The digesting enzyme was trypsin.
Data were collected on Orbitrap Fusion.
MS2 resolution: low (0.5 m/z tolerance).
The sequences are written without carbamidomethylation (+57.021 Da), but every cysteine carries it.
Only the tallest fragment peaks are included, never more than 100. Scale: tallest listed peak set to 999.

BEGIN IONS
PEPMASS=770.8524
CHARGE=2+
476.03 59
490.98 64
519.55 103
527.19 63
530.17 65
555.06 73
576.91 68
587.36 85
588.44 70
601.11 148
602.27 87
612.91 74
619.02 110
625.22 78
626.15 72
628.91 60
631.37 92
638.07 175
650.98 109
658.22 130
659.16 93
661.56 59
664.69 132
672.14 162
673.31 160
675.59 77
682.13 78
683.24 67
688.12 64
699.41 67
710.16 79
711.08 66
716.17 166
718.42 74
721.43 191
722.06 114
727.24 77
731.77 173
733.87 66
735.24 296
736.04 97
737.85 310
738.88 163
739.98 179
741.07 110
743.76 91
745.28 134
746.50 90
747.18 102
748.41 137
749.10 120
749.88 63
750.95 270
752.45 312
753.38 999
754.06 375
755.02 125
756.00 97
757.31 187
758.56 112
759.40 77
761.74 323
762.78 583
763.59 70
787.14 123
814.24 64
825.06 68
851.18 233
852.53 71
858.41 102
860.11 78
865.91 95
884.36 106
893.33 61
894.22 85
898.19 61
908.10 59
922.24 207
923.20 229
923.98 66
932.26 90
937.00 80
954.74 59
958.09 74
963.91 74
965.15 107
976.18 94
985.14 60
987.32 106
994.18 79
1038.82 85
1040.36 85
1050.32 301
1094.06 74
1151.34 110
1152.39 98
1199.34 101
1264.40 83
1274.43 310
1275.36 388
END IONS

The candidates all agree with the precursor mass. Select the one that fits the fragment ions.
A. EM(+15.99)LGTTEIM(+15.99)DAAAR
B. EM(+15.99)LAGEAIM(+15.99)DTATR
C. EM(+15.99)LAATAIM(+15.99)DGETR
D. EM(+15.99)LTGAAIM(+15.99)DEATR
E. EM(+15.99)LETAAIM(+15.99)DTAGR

Answer: D, EM(+15.99)LTGAAIM(+15.99)DEATR. Count of matched b and y ions: 5 for A, 5 for B, 4 for C, 9 for D and 4 for E.

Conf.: 99%
Assigned peaks: {"y4": 476.03, "b4": 490.98, "b5-H2O": 530.17, "b6-H2O": 601.11, "b6": 619.02, "b7-H2O": 672.14, "y6": 737.85, "y6 isotope": 738.88, "precursor-H2O++": 761.74, "precursor-NH3++": 762.78, "y7": 851.18, "y8": 922.24, "b9-H2O": 932.26, "y10": 1050.32, "y11": 1151.34, "y11 isotope": 1152.39, "y12": 1264.40}